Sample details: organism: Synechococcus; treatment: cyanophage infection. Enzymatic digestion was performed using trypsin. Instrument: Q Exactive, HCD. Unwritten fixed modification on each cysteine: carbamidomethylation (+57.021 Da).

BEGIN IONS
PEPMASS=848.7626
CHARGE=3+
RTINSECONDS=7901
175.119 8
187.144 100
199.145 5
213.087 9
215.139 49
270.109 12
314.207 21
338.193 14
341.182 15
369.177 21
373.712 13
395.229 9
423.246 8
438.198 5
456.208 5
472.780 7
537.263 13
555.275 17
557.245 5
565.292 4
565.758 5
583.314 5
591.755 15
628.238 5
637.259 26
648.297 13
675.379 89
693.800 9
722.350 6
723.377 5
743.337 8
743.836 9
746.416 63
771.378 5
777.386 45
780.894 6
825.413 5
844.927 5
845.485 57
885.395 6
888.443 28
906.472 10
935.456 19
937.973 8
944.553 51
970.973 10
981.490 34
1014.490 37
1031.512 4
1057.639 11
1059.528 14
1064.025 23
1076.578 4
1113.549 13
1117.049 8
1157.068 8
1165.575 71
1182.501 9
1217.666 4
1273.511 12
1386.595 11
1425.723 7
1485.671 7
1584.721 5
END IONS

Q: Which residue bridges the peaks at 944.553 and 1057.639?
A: That is a gap of 113.086, so it matches leucine or isoleucine (L/I) (residue mass 113.084).

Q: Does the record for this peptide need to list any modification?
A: No modification to report.

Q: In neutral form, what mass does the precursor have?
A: 2543.266 Da, which is the difference m/z − 1.00728 multiplied by 3.

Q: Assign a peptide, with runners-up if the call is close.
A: TLPDGVSVSQDNNCIVVAPSTSKR
Confidence: 0.99
Also possible: none

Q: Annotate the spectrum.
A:
175.119: y1
187.144: a2
199.145: int. VV
213.087: int. PD
215.139: b2
270.109: int. PDG
338.193: y6(2+)
369.177: int. PDGV
373.712: y7(2+)
423.246: y8(2+)
456.208: int. PDGVS
472.780: y9(2+)
555.275: int. PDGVSV
583.314: b6
675.379: y6
723.377: y13(2+)
746.416: y7
777.386: y22(3+)
780.894: y14(2+)
844.927: y15(2+)
845.485: y8
888.443: y16(2+)
937.973: y17(2+)
944.553: y9
981.490: y18(2+)
1057.639: y10
1059.528: y20(2+)
1117.049: y21(2+)
1157.068: y22-NH3(2+)
1165.575: y22(2+)
1217.666: y11